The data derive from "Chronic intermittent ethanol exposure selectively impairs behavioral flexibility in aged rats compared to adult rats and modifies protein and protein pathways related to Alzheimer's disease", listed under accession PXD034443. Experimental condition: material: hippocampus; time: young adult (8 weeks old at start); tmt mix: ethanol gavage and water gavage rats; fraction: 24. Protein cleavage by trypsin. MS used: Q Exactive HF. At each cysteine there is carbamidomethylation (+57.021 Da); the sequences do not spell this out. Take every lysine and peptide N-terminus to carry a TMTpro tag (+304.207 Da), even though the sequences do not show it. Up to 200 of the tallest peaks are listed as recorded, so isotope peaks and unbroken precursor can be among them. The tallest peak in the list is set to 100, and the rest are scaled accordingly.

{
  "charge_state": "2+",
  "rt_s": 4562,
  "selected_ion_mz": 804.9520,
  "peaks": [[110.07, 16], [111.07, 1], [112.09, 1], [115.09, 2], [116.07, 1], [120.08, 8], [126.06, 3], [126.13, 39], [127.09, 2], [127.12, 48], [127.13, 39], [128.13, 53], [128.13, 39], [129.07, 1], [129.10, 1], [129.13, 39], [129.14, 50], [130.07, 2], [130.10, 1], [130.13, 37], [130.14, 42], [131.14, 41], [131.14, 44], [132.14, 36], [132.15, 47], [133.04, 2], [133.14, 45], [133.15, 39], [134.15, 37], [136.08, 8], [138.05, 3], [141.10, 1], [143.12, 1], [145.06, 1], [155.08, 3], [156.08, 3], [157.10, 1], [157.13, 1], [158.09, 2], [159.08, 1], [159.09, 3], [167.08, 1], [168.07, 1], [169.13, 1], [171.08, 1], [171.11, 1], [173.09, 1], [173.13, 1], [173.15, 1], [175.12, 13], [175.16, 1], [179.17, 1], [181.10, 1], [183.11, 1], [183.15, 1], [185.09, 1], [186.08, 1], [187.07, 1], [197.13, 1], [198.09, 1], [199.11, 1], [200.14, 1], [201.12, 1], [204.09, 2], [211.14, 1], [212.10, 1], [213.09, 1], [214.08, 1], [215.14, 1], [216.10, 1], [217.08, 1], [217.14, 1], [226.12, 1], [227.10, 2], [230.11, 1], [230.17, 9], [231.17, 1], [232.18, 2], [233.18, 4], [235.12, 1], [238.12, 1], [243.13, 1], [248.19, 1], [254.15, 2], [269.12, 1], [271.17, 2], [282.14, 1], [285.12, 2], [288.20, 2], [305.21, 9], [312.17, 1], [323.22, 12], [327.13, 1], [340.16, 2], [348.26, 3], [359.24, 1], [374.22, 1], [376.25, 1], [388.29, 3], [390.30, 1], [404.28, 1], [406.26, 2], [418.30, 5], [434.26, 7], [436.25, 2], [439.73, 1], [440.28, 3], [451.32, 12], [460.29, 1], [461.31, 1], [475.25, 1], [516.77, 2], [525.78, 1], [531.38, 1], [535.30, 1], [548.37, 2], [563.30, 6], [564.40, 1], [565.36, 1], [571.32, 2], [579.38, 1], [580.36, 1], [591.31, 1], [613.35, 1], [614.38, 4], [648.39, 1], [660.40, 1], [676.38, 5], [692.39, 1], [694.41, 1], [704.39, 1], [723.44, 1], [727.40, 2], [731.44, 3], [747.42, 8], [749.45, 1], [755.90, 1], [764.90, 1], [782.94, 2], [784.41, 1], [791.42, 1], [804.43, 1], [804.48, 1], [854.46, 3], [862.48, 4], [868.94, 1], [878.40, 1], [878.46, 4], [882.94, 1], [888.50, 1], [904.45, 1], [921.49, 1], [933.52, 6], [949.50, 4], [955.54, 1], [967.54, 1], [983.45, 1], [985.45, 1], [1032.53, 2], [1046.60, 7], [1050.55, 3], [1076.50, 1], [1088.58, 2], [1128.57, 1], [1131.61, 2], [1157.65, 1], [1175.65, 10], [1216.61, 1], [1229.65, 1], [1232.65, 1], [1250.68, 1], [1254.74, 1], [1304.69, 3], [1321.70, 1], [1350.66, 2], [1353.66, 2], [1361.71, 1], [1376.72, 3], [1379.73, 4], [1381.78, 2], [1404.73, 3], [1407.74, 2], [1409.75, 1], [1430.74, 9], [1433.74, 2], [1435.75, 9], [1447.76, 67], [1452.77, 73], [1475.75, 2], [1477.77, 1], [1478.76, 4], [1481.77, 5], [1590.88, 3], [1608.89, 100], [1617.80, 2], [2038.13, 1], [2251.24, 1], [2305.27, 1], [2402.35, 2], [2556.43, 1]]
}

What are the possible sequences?
EEIAMATVTALR
ID confidence: 0.99

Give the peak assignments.
1608.89 precursor, 128.13 reporter ion, 129.14 reporter ion, 127.12 reporter ion, 132.15 reporter ion, 133.14 reporter ion, 131.14 reporter ion, 130.14 reporter ion, 131.14 reporter ion, 129.13 reporter ion, 127.13 reporter ion, 133.15 reporter ion, 126.13 reporter ion, 128.13 reporter ion, 130.13 reporter ion, 134.15 reporter ion, 132.14 reporter ion, 175.12 y1, 1175.65 y11, 305.21 tag ion, 747.42 b4, 1046.60 y10, 434.26 b1, 933.52 y9, 563.30 b2, 676.38 b3, 949.50 b6, 878.46 b5, 862.48 y8, 1050.55 b7, 731.44 y7, 271.17 y2-NH3, 1032.53 b7-H2O, 158.09 y1-NH3, 1131.61 b8-H2O, 406.26 a1, 288.20 y2, 648.39 a3, 460.29 y4, 359.24 y3, 660.40 y6, 1232.65 b9-H2O, 112.09 immonium R-NH3, 535.30 a2, 1321.70 b10

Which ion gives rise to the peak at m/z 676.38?
That peak, m/z 676.38, is b3: the first 3 residues (EEI), charge 1+.

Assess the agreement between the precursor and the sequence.
We calculate m/z 804.9511, so the error is +1.1 ppm.

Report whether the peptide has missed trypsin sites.
None present.

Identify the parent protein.
Fructose-bisphosphate aldolase C (Aldoc, P09117), residues 247 to 258; number of other genes with the same peptide: 2.